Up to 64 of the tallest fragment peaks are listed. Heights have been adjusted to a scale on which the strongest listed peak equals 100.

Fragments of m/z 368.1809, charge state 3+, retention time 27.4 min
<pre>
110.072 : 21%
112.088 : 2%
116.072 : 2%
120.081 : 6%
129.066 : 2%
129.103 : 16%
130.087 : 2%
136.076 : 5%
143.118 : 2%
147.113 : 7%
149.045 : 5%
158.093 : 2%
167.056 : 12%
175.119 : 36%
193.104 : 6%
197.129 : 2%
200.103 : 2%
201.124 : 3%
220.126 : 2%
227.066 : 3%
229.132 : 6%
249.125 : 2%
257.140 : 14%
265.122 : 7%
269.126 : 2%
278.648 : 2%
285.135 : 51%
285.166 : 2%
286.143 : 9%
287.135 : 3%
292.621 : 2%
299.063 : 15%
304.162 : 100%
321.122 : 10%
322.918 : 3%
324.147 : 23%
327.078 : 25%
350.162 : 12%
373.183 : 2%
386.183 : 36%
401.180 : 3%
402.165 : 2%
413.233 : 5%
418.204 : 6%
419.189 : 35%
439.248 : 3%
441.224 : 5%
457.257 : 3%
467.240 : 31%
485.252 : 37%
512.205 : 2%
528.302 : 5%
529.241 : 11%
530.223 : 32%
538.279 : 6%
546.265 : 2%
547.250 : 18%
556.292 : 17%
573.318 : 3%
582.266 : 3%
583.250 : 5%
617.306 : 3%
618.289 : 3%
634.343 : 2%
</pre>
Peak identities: imm(H) (110.072) | imm(R-NH3) (112.088) | imm(F) (120.081) | y1-NH3 (158.093) | y1 (175.119) | int. AQ (200.103) | int. TV (201.124) | int. FT (249.125) | a2 (257.140) | y4-H2O 2+ (265.122) | b5 2+ (278.648) | b2 (285.135) | y2-NH3 (287.135) | y2 (304.162) | b3 (386.183) | y3-H2O (401.180) | y3-NH3 (402.165) | y3 (419.189) | a4 (457.257) | b4-H2O (467.240) | b4 (485.252) | y4-H2O (529.241) | y4-NH3 (530.223) | b5-H2O (538.279) | y4 (547.250) | b5 (556.292) | y5 (618.289)
Peptide call: HFTVAQN(+0.98)ER 0.99
Calculated monoisotopic mass: 1101.5203 Da
Mass error: +0.5 ppm
Backbone bonds with an ion: 7 of 8
Precursor neutral mass: 1101.521 Da
Order not shown by the fragments: H1-F2

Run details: Derived from Homo sapiens. Dissociation method: HCD.